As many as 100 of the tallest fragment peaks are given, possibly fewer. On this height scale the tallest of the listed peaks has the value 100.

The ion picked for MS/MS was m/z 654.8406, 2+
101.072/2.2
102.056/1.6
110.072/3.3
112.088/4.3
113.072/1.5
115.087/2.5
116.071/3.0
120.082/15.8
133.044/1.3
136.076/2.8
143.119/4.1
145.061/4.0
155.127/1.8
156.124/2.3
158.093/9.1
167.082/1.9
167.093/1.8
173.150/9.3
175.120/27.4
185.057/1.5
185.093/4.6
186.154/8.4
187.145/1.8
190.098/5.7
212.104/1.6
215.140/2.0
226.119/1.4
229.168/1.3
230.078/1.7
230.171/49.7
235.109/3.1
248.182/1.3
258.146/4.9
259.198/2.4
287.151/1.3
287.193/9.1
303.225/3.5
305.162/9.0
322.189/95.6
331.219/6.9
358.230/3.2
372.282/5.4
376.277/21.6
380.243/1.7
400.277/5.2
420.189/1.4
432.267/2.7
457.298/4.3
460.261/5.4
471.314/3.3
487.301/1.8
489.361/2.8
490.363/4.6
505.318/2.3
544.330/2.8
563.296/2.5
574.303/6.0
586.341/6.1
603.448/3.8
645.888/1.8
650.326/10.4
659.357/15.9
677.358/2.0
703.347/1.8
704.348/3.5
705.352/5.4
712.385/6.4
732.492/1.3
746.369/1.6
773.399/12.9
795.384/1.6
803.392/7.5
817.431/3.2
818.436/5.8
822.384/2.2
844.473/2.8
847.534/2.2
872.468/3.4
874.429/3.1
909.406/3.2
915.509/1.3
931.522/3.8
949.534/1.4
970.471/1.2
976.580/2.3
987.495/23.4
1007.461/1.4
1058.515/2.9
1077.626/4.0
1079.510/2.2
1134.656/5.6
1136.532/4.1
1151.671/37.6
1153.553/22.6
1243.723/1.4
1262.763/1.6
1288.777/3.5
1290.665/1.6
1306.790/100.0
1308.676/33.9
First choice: (+229.16)-GLGSDNVDFR - high, 99%
Elemental formula: C53[13C]4H90N15[15N]O19
Monoisotopic mass: 1307.6673 Da
Explained intensity: 47%
Bonds covered: 9 of 9
Protein: NADH-quinone oxidoreductase (nuoG, Q0KCS4)
Location: 335-344
Protein's organism: Cupriavidus necator
Measured neutral mass: 1307.667 Da
Residues whose order the peaks leave open: none
Peaks accounted for: R-NH3 immonium 112.088, F immonium 120.082, y1-NH3 158.093, y1 175.120, cleaved tag 230.171, int LGS 258.146, a1 259.198, b1 287.193, y2-NH3 305.162, y2 322.189, a2 372.282, b2 400.277, y3-NH3 420.189, b3 457.298, b4 544.330, y5 650.326, b5 659.357, b6 773.399, a7 844.473, b7 872.468, y8 909.406, b8-NH3 970.471, b8 987.495, prec 1308.676

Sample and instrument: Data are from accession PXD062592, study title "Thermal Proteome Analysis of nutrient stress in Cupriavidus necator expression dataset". The biological source of the sample is Cupriavidus necator H16. Recorded for this sample: strain: H16; material: cells. Digestion enzyme: trypsin. Source instrument: Q Exactive. These are deconvoluted peaks, so an ion of higher charge, the precursor included, can appear at its 1+ m/z.